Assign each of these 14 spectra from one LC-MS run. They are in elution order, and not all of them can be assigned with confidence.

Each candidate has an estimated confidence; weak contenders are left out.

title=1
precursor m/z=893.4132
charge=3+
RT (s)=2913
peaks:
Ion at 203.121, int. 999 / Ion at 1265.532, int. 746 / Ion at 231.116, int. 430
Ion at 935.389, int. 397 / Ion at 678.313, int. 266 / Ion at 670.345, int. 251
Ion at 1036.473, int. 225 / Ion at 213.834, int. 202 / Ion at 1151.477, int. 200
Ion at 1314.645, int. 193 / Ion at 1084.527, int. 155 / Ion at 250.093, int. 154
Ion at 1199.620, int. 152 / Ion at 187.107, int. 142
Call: MVGQLQKGEEVDVNDTEQYDN[Ammonia-loss]GVK
Chance of being right: 0.35
Peak identities: 203.121: a2; 231.116: b2; 678.313: y6; 1036.473: y9; 1151.477: y10; 1199.620: b11; 1265.532: y11; 1314.645: b12

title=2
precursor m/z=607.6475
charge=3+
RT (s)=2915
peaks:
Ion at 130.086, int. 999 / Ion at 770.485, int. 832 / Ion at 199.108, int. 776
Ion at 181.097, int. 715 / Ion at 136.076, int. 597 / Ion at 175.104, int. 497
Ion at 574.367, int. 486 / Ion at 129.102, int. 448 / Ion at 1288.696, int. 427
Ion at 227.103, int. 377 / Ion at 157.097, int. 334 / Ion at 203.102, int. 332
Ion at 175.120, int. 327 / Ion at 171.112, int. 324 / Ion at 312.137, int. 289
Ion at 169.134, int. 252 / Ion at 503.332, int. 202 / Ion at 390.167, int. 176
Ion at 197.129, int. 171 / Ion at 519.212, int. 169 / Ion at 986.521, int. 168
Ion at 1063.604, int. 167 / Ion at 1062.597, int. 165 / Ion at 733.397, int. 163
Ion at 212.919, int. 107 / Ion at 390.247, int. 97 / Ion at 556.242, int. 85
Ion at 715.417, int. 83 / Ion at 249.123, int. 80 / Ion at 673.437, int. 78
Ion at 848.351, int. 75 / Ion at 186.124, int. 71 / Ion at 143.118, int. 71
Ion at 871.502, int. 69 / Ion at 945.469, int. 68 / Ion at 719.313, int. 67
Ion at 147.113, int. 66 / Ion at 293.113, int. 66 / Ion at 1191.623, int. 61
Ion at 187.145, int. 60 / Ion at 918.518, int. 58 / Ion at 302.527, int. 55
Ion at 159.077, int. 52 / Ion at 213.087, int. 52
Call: TTPTMPEYEPVALSKR as its M+1 isotope
Chance of being right: 0.99
Chemical formula: C80H130N20O26S
Calculated monoisotopic mass: 1818.9186 Da
Bonds covered: 10 of 15
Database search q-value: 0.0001
Peak identities: 136.076: Y immonium; 175.104: a2; 175.120: y1; 203.102: b2; 390.167: internal PEY; 390.247: y3; 503.332: y4; 519.212: internal PEYE; 556.242: internal PTMPE; 574.367: y5; 673.437: y6; 719.313: internal PTMPEY; 770.485: y7; 1062.597: y9; 1063.604: y9 isotope; 1191.623: y10; 1288.696: y11

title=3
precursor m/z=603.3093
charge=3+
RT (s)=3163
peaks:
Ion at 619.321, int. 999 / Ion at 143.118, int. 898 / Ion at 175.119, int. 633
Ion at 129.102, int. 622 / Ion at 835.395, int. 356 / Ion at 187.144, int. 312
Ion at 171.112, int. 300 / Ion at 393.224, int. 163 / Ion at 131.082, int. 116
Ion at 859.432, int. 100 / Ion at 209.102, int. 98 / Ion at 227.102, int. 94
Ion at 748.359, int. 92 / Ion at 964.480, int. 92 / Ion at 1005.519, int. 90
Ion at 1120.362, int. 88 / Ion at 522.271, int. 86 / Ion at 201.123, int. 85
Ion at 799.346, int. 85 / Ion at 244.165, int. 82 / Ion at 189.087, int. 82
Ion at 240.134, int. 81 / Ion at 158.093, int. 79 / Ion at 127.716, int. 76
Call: GLLNEKM[Oxidation]GLSEPEAFR as its M+1 isotope
Chance of being right: 0.99
Chemical formula: C78H127N21O26S
Calculated monoisotopic mass: 1805.8982 Da
Bonds covered: 8 of 15
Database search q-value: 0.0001
Peak identities: 143.118: a2; 158.093: y1-NH3; 171.112: b2; 175.119: y1; 201.123: internal LS; 227.102: internal EP; 393.224: y3; 522.271: y4; 619.321: y5; 748.359: y6; 835.395: y7; 859.432: b8

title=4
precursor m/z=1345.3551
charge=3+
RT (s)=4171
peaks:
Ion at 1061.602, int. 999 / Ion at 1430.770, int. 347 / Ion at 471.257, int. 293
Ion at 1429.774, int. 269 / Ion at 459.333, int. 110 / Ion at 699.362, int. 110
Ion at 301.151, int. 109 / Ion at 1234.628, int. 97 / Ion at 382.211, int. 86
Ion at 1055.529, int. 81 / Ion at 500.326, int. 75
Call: AVTQALDEAGVTADQVTHINAHATSTPVGDPNEYVALKK as its M+2 isotope
Chance of being right: 0.45
Other contenders: AVTQALEEAGVSADQVTHINAHATSTPVGDPNEYVALKK as its M+2 isotope (confidence 0.10)
Different peptides fit this precursor.
Peak identities (first sequence): 301.151: internal TQA; 382.211: b4-H2O; 459.333: y4; 471.257: b5; 699.362: b7; 1055.529: b11; 1061.602: y9; 1429.774: y13; 1430.770: y13 isotope

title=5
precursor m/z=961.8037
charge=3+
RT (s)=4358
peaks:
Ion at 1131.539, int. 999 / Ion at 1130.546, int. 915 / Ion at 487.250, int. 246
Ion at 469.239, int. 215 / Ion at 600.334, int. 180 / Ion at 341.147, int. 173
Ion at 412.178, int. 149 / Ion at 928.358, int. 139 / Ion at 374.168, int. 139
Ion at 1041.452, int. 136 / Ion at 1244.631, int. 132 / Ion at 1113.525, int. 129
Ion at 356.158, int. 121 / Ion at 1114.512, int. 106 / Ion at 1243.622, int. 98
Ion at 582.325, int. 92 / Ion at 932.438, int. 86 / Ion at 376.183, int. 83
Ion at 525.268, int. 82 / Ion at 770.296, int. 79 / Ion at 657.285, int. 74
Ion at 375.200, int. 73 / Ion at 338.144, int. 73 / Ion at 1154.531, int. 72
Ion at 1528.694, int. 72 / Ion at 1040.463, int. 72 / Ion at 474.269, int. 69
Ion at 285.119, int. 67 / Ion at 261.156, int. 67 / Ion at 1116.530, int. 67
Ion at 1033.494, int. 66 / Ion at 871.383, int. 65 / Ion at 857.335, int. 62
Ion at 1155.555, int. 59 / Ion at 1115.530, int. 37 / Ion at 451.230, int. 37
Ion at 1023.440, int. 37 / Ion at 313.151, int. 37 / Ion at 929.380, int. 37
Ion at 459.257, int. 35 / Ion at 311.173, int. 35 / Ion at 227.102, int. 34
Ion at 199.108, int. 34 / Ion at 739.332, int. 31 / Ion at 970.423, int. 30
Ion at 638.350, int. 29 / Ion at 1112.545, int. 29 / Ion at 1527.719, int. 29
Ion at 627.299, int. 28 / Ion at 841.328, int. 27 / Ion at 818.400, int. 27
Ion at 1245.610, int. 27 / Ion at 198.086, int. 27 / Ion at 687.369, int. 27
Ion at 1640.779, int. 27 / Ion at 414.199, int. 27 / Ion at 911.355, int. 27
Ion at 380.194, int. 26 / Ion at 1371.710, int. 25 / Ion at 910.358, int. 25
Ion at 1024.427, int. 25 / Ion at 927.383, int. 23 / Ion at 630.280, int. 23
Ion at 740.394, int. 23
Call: GSASAIISAN[Deamidated]GGEPENALIPTNTNEVNGGK
Chance of being right: 0.65
Other contenders: GSASAIISANGGEPEN[Deamidated]ALIPTNTNEVNGGK (confidence 0.15)
Same sequence; the site is what is uncertain.
Peak identities (first sequence): 198.086: b3-H2O; 199.108: internal PT; 227.102: internal EP; 261.156: y3; 285.119: b4-H2O; 313.151: internal PTN; 341.147: internal PEN; 356.158: b5-H2O; 374.168: b5; 375.200: y4; 414.199: internal PTNT; 459.257: a6; 469.239: b6-H2O; 474.269: y5; 487.250: b6; 525.268: internal PENAL; 582.325: b7-H2O; 600.334: b7; 638.350: internal PENALI; 657.285: internal PTNTNE; 687.369: b8; 740.394: b9-H2O; 818.400: y8; 932.438: y9; 1033.494: y10; 1112.545: y11-H2O; 1113.525: y11-NH3; 1116.530: b13; 1130.546: y11; 1243.622: y12; 1244.631: y12 isotope; 1640.779: b18

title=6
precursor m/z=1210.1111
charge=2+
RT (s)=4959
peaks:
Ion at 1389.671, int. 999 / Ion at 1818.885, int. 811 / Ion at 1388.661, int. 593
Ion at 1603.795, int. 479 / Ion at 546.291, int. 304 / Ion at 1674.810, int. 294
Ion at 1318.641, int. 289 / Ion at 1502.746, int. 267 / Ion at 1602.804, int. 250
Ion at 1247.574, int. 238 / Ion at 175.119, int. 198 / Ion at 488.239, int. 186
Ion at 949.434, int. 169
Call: IATSDLGSATIAAAQ[Deamidated]VSEADELER
Chance of being right: 0.85
Chemical formula: C100H167N27O42
Calculated monoisotopic mass: 2418.1762 Da
Bonds covered: 10 of 23
Peak identities: 175.119: y1; 488.239: b5; 546.291: y4; 1247.574: y11; 1318.641: y12; 1389.671: y13; 1502.746: y14; 1603.795: y15; 1674.810: y16; 1818.885: y18

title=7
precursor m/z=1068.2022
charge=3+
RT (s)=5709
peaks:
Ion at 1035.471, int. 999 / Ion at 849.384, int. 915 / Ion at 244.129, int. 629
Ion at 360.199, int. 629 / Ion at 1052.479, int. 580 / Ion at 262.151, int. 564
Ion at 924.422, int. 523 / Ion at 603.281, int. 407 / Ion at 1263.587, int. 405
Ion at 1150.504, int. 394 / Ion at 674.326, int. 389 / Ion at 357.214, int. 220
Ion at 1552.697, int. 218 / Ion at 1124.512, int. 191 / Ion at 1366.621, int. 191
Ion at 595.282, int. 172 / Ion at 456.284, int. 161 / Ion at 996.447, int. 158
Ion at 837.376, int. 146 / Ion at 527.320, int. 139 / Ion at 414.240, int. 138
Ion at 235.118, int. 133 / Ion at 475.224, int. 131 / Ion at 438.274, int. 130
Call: TAAIVAVAGGVPHEVDFDVSTLQSYAGADGQR as its M+1 isotope
Chance of being right: 0.90
Chemical formula: C139H217N39O48
Calculated monoisotopic mass: 3200.5738 Da
Bonds covered: 11 of 31
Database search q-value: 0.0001
Peak identities: 235.118: internal PH; 244.129: b3; 357.214: b4; 360.199: y3; 438.274: b5-H2O; 456.284: b5; 475.224: y4; 527.320: b6; 603.281: y6; 674.326: y7; 837.376: y8; 849.384: y16-NH3^2+; 924.422: y9; 1052.479: y10

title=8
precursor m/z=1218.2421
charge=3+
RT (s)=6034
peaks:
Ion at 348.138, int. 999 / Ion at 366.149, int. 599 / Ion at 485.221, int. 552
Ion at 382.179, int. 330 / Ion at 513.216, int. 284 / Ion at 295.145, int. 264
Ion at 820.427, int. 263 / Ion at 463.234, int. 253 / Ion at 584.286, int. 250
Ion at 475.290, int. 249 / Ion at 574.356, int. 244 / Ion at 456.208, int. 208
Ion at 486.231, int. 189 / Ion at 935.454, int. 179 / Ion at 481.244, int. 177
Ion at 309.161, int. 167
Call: MSFFVQPTQEVYEGMVIGENSRADDMDVNITK as its M+2 isotope
Chance of being right: 0.55
Peak identities: 295.145: internal FF; 348.138: b3-H2O; 366.149: b3; 382.179: internal SFF; 456.208: internal PTQE; 475.290: y4; 481.244: internal SFFV; 485.221: a4; 513.216: b4; 574.356: y5; 820.427: y7; 935.454: y8

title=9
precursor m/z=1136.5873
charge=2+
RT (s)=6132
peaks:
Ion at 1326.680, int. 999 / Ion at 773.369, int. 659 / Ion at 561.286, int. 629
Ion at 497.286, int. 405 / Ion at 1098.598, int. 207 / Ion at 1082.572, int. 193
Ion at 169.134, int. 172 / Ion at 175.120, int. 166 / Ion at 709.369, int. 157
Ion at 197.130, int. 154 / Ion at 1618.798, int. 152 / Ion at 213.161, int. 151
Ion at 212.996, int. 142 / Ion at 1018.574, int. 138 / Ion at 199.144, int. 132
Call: LVVALDFDGTASPLVPDPM[Oxidation]AAR as its M+1 isotope
Chance of being right: 0.60
Peak identities: 169.134: internal VP-CO; 175.120: y1; 197.130: internal VP; 199.144: internal VV; 213.161: b2; 497.286: y5-CH4SO; 561.286: y5; 709.369: y7-CH4SO; 773.369: y7; 1018.574: y10-CH4SO; 1082.572: y10

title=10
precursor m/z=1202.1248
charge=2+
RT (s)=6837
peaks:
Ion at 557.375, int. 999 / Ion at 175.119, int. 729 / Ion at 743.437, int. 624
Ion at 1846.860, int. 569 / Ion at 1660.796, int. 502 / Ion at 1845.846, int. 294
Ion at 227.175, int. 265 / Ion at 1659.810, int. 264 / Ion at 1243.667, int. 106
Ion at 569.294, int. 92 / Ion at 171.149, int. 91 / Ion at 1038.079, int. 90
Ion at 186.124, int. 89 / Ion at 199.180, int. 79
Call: NVDGTDREALFAALADADAVLVR as its M+1 isotope
Chance of being right: 0.60
Peak identities: 175.119: y1; 186.124: a2; 557.375: y5; 743.437: y7; 1659.810: b16; 1845.846: b18; 1846.860: b18 isotope

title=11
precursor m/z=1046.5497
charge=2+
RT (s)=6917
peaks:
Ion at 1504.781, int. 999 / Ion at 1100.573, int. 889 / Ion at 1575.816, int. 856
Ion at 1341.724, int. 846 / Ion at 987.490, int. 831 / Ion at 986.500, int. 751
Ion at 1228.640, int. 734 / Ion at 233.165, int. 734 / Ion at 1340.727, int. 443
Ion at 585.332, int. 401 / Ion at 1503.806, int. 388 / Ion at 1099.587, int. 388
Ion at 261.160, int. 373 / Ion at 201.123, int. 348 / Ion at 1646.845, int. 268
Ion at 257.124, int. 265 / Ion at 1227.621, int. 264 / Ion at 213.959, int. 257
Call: FLGQAAYLQ[Deamidated]LGYFETLTR
Chance of being right: 0.90
Chemical formula: C99H146N22O28
Calculated monoisotopic mass: 2091.0677 Da
Bonds covered: 8 of 17
Peak identities: 233.165: a2; 261.160: b2; 986.500: y8; 1099.587: y9; 1228.640: y10; 1341.724: y11; 1504.781: y12; 1575.816: y13; 1646.845: y14

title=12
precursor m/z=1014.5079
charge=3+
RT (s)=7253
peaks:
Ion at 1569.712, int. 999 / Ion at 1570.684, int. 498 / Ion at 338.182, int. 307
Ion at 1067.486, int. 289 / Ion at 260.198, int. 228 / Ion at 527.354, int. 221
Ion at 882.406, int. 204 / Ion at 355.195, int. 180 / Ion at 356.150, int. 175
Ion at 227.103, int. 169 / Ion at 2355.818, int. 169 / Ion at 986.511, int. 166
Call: ATM[Oxidation]LAAGEAGLIGLSVPEEFGGAGMLQDYR as its M+1 isotope
Chance of being right: 0.60
Peak identities: 227.103: internal PE; 338.182: y2; 882.406: y7; 1067.486: y10; 1569.712: y14

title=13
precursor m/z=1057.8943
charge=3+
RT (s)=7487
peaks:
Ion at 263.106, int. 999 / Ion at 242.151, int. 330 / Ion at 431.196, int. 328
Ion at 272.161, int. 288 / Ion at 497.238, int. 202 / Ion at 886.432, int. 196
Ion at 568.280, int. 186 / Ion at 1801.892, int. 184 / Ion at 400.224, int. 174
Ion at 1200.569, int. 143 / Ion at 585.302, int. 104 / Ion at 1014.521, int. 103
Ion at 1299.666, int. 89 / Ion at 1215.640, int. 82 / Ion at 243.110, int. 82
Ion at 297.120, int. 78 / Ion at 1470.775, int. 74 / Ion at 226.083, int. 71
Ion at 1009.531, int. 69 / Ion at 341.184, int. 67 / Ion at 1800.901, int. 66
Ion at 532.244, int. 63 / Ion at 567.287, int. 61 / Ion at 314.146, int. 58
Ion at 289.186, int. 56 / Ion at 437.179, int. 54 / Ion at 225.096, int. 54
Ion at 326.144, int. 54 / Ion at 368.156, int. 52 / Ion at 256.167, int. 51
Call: SALQNAASIAALFLTTEAVVADKPEKTPAPM[Oxidation]
Chance of being right: 0.90
Chemical formula: C140H231N35O46S
Calculated monoisotopic mass: 3170.6533 Da
Bonds covered: 10 of 30
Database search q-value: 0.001
Peak identities: 242.151: internal LQ; 243.110: internal QN; 256.167: internal IAA; 263.106: y2; 272.161: b3; 314.146: internal QNA; 341.184: internal DKP; 400.224: b4; 431.196: y4; 497.238: b5-NH3; 532.244: y5; 567.287: b6-H2O; 568.280: b6-NH3; 585.302: b6; 886.432: y8; 1014.521: y9; 1299.666: y12; 1800.901: y17

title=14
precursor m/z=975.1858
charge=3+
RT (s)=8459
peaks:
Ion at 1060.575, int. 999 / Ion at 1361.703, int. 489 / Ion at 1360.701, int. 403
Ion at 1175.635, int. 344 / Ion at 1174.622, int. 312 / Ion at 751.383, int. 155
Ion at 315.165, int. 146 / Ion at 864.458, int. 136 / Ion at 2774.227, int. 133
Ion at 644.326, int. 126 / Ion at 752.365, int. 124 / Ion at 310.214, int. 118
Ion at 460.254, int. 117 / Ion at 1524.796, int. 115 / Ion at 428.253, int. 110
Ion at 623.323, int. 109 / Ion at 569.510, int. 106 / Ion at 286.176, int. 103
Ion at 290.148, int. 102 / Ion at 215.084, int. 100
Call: AITAATDVPVLVM[Oxidation]TYWNPVLQYGIDR as its M+1 isotope
Chance of being right: 0.90
Chemical formula: C134H208N32O39S
Calculated monoisotopic mass: 2921.4997 Da
Bonds covered: 11 of 25
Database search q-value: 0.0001
Peak identities: 286.176: b3; 290.148: y2; 310.214: internal PVL; 428.253: b5; 460.254: y4; 623.323: y5; 644.326: b7; 751.383: y6; 864.458: y7; 1060.575: y9; 1174.622: y10; 1175.635: y10 isotope; 1360.701: y11; 1361.703: y11 isotope

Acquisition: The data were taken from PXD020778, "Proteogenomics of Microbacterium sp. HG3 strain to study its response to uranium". The sample under study is from Microbacterium sp. Conditions of this sample: strain: HG3. Proteins were subjected to digestion with trypsin. Acquisition was done on Q Exactive HF.